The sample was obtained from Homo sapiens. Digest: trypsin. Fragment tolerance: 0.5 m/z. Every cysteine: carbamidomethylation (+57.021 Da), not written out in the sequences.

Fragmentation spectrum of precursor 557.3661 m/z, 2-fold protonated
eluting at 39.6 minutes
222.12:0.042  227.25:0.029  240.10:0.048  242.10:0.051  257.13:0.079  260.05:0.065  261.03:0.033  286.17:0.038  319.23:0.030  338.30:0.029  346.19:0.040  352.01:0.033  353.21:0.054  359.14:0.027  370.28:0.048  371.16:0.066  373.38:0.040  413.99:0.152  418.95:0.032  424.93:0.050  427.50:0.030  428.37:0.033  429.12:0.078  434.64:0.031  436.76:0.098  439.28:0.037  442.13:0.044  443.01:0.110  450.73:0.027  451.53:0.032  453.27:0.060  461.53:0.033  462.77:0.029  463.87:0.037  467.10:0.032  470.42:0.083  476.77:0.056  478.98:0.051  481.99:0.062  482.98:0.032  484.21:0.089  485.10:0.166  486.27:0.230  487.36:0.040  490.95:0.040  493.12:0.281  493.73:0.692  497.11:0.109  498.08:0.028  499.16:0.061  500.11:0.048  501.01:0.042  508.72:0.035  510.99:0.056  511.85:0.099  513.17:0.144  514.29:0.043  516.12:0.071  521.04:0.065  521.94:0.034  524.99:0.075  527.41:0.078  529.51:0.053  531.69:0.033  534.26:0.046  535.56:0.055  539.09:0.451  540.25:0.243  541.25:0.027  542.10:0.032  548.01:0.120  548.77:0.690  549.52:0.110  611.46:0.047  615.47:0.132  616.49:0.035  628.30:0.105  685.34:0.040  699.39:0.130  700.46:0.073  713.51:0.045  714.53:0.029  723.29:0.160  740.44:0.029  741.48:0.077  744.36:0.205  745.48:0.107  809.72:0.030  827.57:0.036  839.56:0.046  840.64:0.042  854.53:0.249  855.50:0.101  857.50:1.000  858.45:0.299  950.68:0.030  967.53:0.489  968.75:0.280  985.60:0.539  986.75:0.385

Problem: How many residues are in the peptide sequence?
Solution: The peptide is 9 residues long.

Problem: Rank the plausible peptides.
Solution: KKLEELLIK - very strong

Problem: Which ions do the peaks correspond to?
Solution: 260.05 y2+, 373.38 y3+, 486.27 y4+, 615.47 y5+, 744.36 y6+, 857.50 y7+, 985.60 y8+, 493.73 y8++, 257.13 b2+, 370.28 b3+, 499.16 b4+, 628.30 b5+, 741.48 b6+, 854.53 b7+, 967.53 b8+, 839.56 y7-H2O+, 240.10 b2-NH3+, 353.21 b3-NH3+, 723.29 b6-H2O+, 487.36 y4+ isotope, 616.49 y5+ isotope, 745.48 y6+ isotope, 855.50 b7+ isotope, 858.45 y7+ isotope, 986.75 y8+ isotope

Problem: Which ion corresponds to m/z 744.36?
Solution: What appears at m/z 744.36 is y6+, namely the last 6 residues (EELLIK), charge 1+.

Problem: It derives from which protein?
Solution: Transcription elongation factor SPT6 (SUPT6H, Q7KZ85), residues 1441 to 1449.